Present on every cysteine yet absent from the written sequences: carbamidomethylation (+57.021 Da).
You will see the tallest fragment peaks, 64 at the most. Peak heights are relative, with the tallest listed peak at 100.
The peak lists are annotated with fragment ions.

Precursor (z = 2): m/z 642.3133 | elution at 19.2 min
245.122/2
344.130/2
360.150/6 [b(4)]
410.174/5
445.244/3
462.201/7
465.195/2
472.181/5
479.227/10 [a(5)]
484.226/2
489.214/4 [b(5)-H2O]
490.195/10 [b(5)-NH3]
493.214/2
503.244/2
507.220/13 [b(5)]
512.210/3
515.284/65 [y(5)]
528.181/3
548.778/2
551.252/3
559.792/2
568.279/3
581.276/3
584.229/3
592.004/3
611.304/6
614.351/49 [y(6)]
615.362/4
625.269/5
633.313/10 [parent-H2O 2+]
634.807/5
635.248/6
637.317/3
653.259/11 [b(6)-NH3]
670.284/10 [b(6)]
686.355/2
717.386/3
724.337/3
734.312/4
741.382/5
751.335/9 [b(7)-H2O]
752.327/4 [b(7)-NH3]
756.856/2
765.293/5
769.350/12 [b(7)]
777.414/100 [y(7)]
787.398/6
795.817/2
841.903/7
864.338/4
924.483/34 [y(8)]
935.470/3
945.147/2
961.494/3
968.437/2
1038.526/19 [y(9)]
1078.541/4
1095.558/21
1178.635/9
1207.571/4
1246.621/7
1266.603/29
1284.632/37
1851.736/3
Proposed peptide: STGNFYVPAEAK 99%
Modifications: none
Theoretical neutral mass: 1282.6194 Da
Precursor error: -5.7 ppm
Cleavages seen: 5 of 11
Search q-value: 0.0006
Observed mass: 1282.612 Da
Order taken from the database: S1-G3, P8-K12

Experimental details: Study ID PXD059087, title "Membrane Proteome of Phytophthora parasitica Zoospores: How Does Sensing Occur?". Sample: Phytophthora nicotianae. Sample conditions: material: zoospore cell body membrane fraction; time: zoospore stage; medium: V8 liquid medium, then 2% water agar for 7 days, zoospores released in water; extract: membrane-enriched (Mem-PER), SDS-PAGE gel band in-gel tryptic digest. Enzymatic digestion was performed using trypsin. Spectrometer: timsTOF Pro.